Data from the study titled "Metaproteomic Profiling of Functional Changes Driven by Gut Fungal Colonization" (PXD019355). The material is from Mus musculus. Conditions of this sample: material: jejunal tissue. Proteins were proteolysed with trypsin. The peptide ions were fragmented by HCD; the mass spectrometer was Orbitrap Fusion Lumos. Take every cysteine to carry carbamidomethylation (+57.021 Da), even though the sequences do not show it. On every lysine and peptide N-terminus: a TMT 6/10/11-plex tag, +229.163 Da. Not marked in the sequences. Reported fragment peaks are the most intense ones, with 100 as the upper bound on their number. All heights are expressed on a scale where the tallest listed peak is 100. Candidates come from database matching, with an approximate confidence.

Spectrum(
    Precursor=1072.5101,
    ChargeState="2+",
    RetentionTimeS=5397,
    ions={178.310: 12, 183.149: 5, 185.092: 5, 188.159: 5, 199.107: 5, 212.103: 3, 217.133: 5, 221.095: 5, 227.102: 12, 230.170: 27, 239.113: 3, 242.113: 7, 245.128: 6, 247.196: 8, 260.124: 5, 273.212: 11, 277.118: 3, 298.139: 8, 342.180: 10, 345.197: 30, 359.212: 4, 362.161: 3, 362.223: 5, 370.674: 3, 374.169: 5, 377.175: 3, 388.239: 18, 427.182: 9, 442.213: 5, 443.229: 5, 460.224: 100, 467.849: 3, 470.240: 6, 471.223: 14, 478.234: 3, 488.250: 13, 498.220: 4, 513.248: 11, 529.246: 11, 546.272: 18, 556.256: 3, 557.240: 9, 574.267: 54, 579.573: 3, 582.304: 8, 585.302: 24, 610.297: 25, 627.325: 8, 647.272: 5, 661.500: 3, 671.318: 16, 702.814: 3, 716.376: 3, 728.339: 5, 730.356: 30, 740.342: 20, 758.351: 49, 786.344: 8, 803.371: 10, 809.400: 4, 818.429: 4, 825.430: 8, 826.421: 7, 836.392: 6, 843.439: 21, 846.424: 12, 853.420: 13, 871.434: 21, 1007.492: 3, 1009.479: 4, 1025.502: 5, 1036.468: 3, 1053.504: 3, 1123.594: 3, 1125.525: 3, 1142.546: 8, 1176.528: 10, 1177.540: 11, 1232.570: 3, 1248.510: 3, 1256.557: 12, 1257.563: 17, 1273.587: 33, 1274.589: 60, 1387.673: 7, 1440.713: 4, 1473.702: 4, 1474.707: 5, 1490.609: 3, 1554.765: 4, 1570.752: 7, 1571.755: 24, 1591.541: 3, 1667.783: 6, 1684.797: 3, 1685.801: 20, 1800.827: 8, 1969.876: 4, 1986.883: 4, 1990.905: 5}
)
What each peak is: 221.095 -> y2 +AM, 647.272 -> y6, 803.371 -> y7 +R, 1176.528 -> y10 +PFE, 1273.587 -> y11 +P, 1473.702 -> y13 +SL, 1570.752 -> y14 +P, 1684.797 -> y15 +N, 345.197 -> b1 +D, 460.224 -> b2 +D, 574.267 -> b3 +N, 671.318 -> b4 +P, 758.351 -> b5 +S, 871.434 -> b6 +L, 786.344 -> y7-17, 1256.557 -> y11-17, 1667.783 -> y15-17, 442.213 -> b2-18, 556.256 -> b3-18, 557.240 -> b3-17, 740.342 -> b5-18, 853.420 -> b6-18, 546.272 -> a3, 730.356 -> a5, 843.439 -> a6, 185.092 -> int. PS, 199.107 -> int. PE-28, 212.103 -> int. NP, 217.133 -> int. PF-28, 227.102 -> int. PE, 245.128 -> int. PF, 277.118 -> int. FE, 298.139 -> int. PEA, 342.180 -> int. PPF, 374.169 -> int. PFE, 427.182 -> int. PEAE, 471.223 -> int. PPFE, 498.220 -> int. PEAEA, 627.325 -> int. PPFER, 230.170 -> whole tag, 1177.540 -> y10 M+1, 1257.563 -> y11-17 M+1, 1474.707 -> y13 M+1
Peptide: DDNPSLPPFERPEAEAM - confident, 99%
Chemical formula: C90[13C]4H143N22[15N]O32S
Share of listed intensity explained: 60%
Cleavages seen: 10 of 16
From protein: Albumin (Alb, P07724)
Protein positions: 131-147
Termini: one end was not made by the enzyme